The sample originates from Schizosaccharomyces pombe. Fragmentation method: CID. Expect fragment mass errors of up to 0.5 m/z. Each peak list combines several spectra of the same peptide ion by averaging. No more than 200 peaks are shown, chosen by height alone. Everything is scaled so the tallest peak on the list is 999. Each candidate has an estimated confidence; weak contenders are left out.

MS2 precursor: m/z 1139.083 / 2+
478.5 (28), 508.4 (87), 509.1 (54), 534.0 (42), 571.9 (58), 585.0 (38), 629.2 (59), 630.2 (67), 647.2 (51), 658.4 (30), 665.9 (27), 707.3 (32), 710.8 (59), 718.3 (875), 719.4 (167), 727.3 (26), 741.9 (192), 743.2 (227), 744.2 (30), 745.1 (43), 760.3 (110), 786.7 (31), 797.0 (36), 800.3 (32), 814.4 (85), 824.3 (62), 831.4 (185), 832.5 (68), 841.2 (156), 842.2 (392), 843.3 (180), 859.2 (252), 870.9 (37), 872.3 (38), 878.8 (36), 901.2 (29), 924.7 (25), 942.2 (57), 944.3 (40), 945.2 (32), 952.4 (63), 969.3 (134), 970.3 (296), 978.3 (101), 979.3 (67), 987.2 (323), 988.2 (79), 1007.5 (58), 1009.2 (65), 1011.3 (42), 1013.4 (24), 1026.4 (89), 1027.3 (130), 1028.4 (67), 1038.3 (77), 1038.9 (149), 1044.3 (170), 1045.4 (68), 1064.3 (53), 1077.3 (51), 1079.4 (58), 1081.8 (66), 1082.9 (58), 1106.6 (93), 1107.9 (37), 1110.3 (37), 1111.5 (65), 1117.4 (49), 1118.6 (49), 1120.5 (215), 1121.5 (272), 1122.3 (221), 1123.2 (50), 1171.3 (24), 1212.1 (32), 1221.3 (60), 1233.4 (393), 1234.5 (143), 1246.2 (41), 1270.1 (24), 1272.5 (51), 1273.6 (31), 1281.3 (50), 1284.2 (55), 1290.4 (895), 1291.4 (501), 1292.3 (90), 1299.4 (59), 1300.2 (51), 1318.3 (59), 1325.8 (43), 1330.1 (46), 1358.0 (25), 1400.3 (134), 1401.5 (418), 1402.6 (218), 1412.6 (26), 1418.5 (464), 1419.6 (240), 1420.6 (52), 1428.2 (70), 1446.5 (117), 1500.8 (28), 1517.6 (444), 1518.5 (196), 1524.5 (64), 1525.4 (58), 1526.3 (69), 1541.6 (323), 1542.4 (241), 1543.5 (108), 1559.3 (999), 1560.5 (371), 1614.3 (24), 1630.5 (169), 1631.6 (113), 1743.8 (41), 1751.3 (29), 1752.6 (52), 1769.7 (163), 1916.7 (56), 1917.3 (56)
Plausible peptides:
1. NSC[Carbamidomethyl]GDLLVQGPGTFIPIFVDK (confidence 0.99)
Mods: carbamidomethylation on C3
Matched intensity: 73%
Protein match: Probable thiamine biosynthetic bifunctional enzyme (thi4, P40386)
Interpreted peaks: 534.0 = b5 | 647.2 = b6 | 718.3 = y6 | 719.4 = y6 M+1 | 741.9 = b7-H2O | 743.2 = b7-NH3 | 744.2 = b7-NH3 M+1 | 760.3 = b7 | 831.4 = y7 | 832.5 = y7 M+1 | 841.2 = b8-H2O | 842.2 = b8-NH3 | 843.3 = b8-NH3 M+1 | 859.2 = b8 | 969.3 = b9-H2O | 970.3 = b9-NH3 | 978.3 = y8 | 979.3 = y8 M+1 | 987.2 = b9 | 988.2 = b9 M+1 | 1026.4 = b10-H2O | 1027.3 = b10-NH3 | 1028.4 = b10-NH3 M+1 | 1044.3 = b10 | 1045.4 = b10 M+1 | 1079.4 = y9 | 1233.4 = y11 | 1234.5 = y11 M+1 | 1272.5 = y12-H2O | 1281.3 = b13-H2O | 1290.4 = y12 | 1291.4 = y12 M+1 | 1299.4 = b13 | 1401.5 = y13-NH3 | 1402.6 = y13-NH3 M+1 | 1418.5 = y13 | 1419.6 = y13 M+1 | 1446.5 = b14 | 1517.6 = y14 | 1518.5 = y14 M+1 | 1541.6 = b15-H2O | 1542.4 = b15-H2O M+1 | 1559.3 = b15 | 1560.5 = b15 M+1 | 1630.5 = y15 | 1631.6 = y15 M+1 | 1743.8 = y16 | 1752.6 = b17-NH3 | 1769.7 = b17 | 1916.7 = b18